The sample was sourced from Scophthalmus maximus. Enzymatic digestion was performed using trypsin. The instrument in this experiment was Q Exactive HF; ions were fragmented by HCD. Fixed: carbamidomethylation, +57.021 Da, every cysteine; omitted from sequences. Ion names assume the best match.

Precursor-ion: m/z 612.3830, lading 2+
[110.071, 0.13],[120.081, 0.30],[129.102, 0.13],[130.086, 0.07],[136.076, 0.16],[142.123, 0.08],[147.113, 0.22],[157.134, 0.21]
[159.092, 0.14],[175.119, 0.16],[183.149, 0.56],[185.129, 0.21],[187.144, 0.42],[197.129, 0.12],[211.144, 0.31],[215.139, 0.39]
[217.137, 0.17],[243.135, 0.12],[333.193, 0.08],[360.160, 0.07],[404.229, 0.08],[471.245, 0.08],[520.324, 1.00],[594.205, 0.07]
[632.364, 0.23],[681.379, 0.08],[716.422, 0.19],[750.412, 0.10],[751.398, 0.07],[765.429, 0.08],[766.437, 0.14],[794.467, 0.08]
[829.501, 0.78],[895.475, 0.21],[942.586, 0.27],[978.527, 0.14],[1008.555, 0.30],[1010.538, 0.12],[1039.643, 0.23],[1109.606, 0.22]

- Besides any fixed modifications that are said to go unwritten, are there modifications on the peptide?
  Negative.

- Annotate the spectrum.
  147.113 y1
716.422 y6
829.501 y7
942.586 y8
1039.643 y9
520.324 y9^2
185.129 b2
129.102 y1-18
130.086 y1-17
157.134 a2
471.245 internal-ILDE
681.379 internal-PILDEL

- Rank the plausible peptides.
  IAPILDELLVK (99%)

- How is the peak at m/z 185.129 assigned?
  mz=185.129; ion=b2; description=the first 2 residues (IA), charge 1+

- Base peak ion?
  m/z 520.324 is labelled y9^2, which refers to the last 9 residues (PILDELLVK), charge 2+.